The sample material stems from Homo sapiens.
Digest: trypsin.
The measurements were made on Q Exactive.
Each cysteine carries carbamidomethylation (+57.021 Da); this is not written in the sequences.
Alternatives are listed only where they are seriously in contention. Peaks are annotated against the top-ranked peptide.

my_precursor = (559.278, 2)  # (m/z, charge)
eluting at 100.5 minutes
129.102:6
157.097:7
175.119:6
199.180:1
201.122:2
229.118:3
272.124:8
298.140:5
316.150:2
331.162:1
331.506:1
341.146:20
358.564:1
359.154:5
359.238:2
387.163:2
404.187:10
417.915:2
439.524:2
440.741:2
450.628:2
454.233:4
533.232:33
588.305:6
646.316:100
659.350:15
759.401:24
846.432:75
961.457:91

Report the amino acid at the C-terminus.
Arginine, R.

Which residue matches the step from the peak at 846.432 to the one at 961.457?
Between the peaks lies a gap of 115.025, matching aspartate (D), for which the residue mass is 115.027.

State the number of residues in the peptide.
Length: 9 residues.

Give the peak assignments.
175.12 is y1 +R, 404.19 is y3 +ND, 533.23 is y4 +E, 646.32 is y5 +L, 759.40 is y6 +L, 846.43 is y7 +S, 961.46 is y8 +D, 157.10 is b1 +[Carbamyl]-I, 272.12 is b2 +D, 359.15 is b3 +S, 387.16 is y3-NH3, 341.15 is b3-H2O, 454.23 is b4-H2O, 129.10 is a1, 331.16 is a3, 201.12 is int(SL), 298.14 is int(DSL-H2O), 316.15 is int(DSL)

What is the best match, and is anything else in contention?
[Carbamyl]-IDSLLENDR
Confidence: highly likely, 85%
Other possibilities: none of these (less likely, 15%)

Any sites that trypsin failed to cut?
Count: 0.

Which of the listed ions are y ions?
y1, y3, y4, y5, y6, y7 and y8.

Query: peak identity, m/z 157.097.
The peak at m/z 157.097 belongs to b1, i.e. the first residue (I), charge 1+.